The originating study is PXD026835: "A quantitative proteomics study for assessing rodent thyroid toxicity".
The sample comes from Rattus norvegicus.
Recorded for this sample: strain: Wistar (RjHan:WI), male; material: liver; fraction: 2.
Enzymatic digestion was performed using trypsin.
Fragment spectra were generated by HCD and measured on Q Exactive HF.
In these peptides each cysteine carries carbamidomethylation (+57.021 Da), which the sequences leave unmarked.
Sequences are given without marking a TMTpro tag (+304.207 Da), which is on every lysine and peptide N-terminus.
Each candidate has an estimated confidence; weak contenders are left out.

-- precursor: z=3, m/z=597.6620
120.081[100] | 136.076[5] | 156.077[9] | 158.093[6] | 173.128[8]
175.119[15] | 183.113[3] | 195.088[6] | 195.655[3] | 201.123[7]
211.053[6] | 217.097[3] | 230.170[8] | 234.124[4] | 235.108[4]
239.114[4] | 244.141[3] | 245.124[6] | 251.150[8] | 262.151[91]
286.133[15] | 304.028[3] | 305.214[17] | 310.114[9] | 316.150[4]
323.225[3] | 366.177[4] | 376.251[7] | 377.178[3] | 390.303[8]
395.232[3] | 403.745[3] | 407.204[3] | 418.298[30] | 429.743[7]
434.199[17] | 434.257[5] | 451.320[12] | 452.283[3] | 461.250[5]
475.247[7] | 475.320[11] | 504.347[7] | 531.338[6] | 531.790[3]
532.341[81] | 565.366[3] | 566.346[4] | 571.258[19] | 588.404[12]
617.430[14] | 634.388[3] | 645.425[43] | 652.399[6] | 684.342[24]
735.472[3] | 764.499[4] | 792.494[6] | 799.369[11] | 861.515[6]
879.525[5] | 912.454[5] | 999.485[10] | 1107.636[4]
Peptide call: LNLFSLDLHGDSR [0.99]
Molecular formula: C73[13C]7H128N20[15N]2O24
Precursor mass error: -0.3 ppm
Intensity explained: 80%
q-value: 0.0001
Neutral mass: 1789.964 Da
Fragment assignments:
175.119	y1
262.151	y2
377.178	y3
434.199	y4
571.258	y5
286.133	y5^2
684.342	y6
799.369	y7
912.454	y8
999.485	y9
418.298	b1
532.341	b2
645.425	b3
792.494	b4
879.525	b5
1107.636	b7
158.093	y1-NH3
244.141	y2-H2O
245.124	y2-NH3
861.515	b5-H2O
390.303	a1
504.347	a2
617.430	a3
764.499	a4
173.128	int. SL-CO
183.113	int. SL-H2O
195.088	int. HG
201.123	int. SL
217.097	int. FS-H2O
235.108	int. FS
251.150	int. LH
310.114	int. HGD
316.150	int. SLD
366.177	int. DLH
120.081	imm(F)
305.214	cleaved tag